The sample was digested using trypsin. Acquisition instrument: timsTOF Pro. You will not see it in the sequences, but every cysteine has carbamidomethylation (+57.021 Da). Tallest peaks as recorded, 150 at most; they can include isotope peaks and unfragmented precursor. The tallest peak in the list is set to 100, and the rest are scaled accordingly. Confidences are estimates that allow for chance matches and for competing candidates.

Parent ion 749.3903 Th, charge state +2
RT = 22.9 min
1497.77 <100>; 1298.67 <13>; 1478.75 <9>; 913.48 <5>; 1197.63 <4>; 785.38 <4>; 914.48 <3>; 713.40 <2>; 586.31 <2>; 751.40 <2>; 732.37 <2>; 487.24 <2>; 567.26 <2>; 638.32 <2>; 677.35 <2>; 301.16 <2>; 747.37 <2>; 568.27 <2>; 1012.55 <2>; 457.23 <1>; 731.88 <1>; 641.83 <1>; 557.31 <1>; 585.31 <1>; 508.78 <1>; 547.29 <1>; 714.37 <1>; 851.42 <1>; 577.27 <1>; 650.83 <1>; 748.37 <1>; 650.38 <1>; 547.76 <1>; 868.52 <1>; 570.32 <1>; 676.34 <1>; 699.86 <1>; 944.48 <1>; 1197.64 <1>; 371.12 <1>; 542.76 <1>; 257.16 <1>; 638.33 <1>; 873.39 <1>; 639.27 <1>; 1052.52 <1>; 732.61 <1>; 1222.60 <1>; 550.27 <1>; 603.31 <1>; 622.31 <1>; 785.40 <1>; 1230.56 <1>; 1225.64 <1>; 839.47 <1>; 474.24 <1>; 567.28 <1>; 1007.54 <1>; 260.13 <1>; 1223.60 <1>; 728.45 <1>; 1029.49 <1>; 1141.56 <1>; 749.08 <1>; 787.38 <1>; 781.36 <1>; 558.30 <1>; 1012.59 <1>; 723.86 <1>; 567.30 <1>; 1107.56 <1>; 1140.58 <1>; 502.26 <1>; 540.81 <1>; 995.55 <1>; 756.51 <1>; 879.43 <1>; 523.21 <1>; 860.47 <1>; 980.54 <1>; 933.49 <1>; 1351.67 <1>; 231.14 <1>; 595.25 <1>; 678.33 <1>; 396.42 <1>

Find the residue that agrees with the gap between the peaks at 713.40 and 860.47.
The interval measures 147.07 and matches phenylalanine (F), residue mass 147.07.

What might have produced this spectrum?
- AQTGQVKFFNTEK [confident]

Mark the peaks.
557.31 a6; 567.30 b6-H2O; 585.31 b6; 603.31 b11-NH3 2+; 638.32 y5; 676.34 b12 2+; 713.40 b7; 785.38 y6; 860.47 b8; 913.48 y7; 914.48 y7 isotope; 1007.54 b9; 1012.55 y8; 1140.58 y9; 1197.63 y10; 1298.67 y11; 1351.67 b12; 1497.77 precursor

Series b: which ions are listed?
b6, b7, b8, b9 and b12.

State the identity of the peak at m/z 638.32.
m/z 638.32 corresponds to y5, i.e. the last 5 residues (FNTEK), charge 1+.

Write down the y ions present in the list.
y5, y6, y7, y8, y9, y10 and y11.

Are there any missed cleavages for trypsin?
The sequence shows 1: after K7.